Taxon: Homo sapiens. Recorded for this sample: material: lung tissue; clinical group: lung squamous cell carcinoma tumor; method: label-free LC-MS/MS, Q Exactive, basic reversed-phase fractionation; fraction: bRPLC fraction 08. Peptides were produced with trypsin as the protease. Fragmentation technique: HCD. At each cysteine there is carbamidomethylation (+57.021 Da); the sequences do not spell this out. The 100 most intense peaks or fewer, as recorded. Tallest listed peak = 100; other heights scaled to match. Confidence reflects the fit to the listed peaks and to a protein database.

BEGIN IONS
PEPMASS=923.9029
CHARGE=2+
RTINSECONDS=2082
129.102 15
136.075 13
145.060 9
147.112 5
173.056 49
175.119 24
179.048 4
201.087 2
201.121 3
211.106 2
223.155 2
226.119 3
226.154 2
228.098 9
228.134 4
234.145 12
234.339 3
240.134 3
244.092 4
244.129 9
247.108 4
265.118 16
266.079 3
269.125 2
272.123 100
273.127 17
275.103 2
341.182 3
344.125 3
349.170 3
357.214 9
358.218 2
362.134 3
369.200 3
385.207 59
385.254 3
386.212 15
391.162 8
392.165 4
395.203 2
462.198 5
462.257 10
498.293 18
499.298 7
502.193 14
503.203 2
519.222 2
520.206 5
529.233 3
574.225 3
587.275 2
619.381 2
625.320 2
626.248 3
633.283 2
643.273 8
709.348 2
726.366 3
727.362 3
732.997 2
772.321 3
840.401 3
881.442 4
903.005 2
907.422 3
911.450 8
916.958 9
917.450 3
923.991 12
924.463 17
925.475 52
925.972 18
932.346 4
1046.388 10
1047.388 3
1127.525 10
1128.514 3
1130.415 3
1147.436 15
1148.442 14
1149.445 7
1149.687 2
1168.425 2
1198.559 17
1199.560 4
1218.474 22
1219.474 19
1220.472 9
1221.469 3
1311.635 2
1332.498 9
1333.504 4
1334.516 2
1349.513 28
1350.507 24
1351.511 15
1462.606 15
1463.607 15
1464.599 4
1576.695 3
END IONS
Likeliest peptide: (carb)-EVIIMATNCENCGHR [99%]
PTMs: carbamylation on the N-terminus | Protein: Zinc finger protein ZPR1 (ZPR1, O75312) | Organism: Homo sapiens | Stretches of unproven order: G13-H14
Explained peaks: b2 272.123 | b3 385.207 | b1 173.056 | y11 1349.513 | y1 175.119 | y11 isotope 1350.507 | y10 1218.474 | y10 isotope 1219.474 | b4 498.293 | b2 isotope 273.127 | y9 1147.436 | y11 2nd isotope 1351.511 | b3 isotope 386.212 | y12 isotope 1463.607 | y12 1462.606 | y9 isotope 1148.442 | y8 1046.388 | y10 2nd isotope 1220.472 | a2 244.129 | a3 357.214 | y11-NH3 1332.498 | a1 145.060 | y5 643.273 | y9 2nd isotope 1149.445 | b4 isotope 499.298 | y7 932.346 | y12 2nd isotope 1464.599 | int(EN) 244.092 | y11-NH3 isotope 1333.504 | y9^2+ 574.225 | y10 3rd isotope 1221.469 | y4 529.233 | y8 isotope 1047.388 | y9-NH3 1130.415 | y3 369.200 | y5-NH3 626.248 | y6 772.321 | y11-NH3 2nd isotope 1334.516 | int(IIM) 358.218